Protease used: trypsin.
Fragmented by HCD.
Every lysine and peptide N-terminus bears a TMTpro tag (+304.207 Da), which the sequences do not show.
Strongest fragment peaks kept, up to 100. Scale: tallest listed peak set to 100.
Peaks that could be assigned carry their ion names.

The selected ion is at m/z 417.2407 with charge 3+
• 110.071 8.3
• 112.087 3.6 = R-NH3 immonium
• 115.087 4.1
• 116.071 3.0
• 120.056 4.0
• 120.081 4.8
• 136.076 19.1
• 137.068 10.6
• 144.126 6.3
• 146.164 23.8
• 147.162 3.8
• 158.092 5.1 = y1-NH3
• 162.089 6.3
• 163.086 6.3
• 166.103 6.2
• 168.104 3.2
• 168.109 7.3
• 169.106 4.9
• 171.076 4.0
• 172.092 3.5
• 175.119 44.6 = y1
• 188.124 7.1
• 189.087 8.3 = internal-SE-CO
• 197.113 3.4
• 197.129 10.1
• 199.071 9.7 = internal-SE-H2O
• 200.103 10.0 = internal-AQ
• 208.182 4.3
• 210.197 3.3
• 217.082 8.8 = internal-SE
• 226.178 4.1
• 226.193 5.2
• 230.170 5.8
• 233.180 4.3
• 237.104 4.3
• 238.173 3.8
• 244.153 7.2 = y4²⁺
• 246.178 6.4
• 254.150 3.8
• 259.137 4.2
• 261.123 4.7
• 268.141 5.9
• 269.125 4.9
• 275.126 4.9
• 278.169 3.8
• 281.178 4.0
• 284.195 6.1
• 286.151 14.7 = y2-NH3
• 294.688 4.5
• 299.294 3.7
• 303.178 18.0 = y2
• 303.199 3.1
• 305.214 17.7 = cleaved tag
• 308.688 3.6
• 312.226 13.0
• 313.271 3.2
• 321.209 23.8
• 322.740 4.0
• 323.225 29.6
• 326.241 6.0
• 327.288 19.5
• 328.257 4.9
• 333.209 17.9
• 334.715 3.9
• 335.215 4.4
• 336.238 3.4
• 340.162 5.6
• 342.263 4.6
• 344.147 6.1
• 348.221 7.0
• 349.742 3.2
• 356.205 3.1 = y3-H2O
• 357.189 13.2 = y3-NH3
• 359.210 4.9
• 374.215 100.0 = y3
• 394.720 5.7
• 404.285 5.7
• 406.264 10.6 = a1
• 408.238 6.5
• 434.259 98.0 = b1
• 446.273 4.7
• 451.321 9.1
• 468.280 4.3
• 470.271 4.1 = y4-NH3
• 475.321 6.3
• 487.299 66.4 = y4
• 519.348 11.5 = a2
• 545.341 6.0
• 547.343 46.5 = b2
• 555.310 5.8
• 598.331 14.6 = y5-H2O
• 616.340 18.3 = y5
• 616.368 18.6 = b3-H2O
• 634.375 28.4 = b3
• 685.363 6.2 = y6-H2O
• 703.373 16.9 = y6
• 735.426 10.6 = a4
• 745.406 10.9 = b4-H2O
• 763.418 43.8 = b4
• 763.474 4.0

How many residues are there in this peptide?
It contains 8 residues.

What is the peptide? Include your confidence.
1. ELSEIAQR	99%

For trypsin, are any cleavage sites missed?
Zero.

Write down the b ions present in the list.
b1, b2, b3 and b4.

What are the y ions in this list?
y1, y2, y3, y4, y5 and y6.